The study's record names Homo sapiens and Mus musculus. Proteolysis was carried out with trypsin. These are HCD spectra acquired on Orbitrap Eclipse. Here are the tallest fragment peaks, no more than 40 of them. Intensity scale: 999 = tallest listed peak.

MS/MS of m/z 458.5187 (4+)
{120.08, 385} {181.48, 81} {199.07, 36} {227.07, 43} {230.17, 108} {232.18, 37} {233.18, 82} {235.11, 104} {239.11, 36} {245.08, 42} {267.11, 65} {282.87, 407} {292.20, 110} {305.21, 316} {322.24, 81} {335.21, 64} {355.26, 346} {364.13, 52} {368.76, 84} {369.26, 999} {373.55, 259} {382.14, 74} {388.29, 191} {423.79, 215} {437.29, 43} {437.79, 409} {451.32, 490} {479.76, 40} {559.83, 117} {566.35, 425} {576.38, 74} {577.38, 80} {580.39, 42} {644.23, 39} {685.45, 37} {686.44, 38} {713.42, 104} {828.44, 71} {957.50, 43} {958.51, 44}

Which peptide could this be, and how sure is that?
[+304.2071]-K[+304.2071]HEDFDK[+304.2071]
Posterior probability: 0.99

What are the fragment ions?
- b(1)^2, 369.26
- y(1), 451.32
- y(2), 566.35
- b(2)^2, 437.79
- imm F, 120.08
- whole tag, 305.21
- b(4)^3, 373.55
- b(4)^2, 559.83
- b(2)^3, 292.20
- y(3), 713.42
- int. HED, 382.14
- y(4), 828.44
- int. HE, 267.11
- b(3)^3, 335.21
- int. HED-18, 364.13
- int. ED-18, 227.07
- int. ED, 245.08
- int. HE-28, 239.11

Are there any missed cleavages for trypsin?
Missed sites: 1, after K1.